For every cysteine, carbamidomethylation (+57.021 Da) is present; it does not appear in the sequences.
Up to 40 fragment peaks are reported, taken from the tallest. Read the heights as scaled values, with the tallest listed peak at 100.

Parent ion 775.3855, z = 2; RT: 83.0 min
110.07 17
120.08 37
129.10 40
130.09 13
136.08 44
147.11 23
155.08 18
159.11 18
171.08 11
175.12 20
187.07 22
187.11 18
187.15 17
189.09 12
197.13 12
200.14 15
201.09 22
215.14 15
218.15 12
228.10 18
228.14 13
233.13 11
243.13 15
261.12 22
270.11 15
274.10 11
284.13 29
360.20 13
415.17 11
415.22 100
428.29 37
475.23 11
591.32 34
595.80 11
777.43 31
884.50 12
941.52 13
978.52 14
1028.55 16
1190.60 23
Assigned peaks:
ion	m/z
y1	147.11
y2	218.15
y4	428.29
y8	884.50
y9	941.52
y10	1028.55
b2	189.09
y1-H2O	129.10
y1-NH3	130.09
y2-H2O	200.14
b2-H2O	171.08
b3-H2O	228.10
imm(F)	120.08
Proposed sequence: STGEFSGPMVEPLAK
Estimated probability: 0.99
Other candidates: -
Modified residues: none
Monoisotopic mass: 1548.7494 Da
Matched intensity: 31%
Backbone bonds with an ion: 7 of 14
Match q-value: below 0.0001
From protein: Protein transport protein SEC31 (PGA63, Q5AAU3)
Organism: Candida albicans

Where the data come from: The sample was obtained from Candida albicans. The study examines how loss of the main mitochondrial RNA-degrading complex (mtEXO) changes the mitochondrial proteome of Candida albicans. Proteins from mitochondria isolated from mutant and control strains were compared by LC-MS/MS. Experimental condition: material: isolated mitochondria; extract: FASP trypsin digest. Enzyme used for proteolysis: trypsin. Instrument: LTQ Orbitrap Elite, HCD.